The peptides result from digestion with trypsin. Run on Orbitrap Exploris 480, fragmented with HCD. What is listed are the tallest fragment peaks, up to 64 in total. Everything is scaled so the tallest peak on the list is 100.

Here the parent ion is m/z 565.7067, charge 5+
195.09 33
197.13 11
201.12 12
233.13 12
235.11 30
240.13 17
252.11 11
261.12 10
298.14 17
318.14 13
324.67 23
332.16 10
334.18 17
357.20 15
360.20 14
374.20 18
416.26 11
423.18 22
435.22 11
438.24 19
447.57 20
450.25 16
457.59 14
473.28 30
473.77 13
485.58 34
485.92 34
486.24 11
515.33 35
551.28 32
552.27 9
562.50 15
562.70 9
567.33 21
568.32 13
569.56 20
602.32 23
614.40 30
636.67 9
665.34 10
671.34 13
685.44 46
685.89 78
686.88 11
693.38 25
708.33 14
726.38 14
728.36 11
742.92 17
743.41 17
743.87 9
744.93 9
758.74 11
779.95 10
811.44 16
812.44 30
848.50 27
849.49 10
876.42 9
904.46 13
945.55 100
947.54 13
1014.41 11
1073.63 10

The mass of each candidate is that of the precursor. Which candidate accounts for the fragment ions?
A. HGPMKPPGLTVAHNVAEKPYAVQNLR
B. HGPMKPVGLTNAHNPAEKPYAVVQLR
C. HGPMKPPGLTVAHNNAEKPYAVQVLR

Answer: B

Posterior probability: 99%
Fragment assignments: 195.09: b2 | 197.13: internal-PV | 235.11: internal-YA | 252.11: internal-HN | 261.12: internal-PY | 298.14: internal-PAE | 324.67: b6^2+ | 334.18: internal-YAV | 357.20: internal-PMK | 374.20: b7^2+ | 416.26: y3 | 423.18: b4 | 447.57: b13^3+ | 450.25: b9-H2O^2+ | 457.59: y12^3+ | 473.28: y8^2+ | 485.58: b14^3+ | 485.92: b14^3+ isotope | 515.33: y4 | 551.28: b5 | 602.32: b12^2+ | 614.40: y5 | 636.67: y17^3+ | 685.44: y6 | 685.89: y12^2+ | 693.38: y19^3+ | 742.92: y13^2+ | 743.41: y13^2+ isotope | 811.44: y14^2+ | 848.50: y7 | 876.42: b17^2+ | 945.55: y8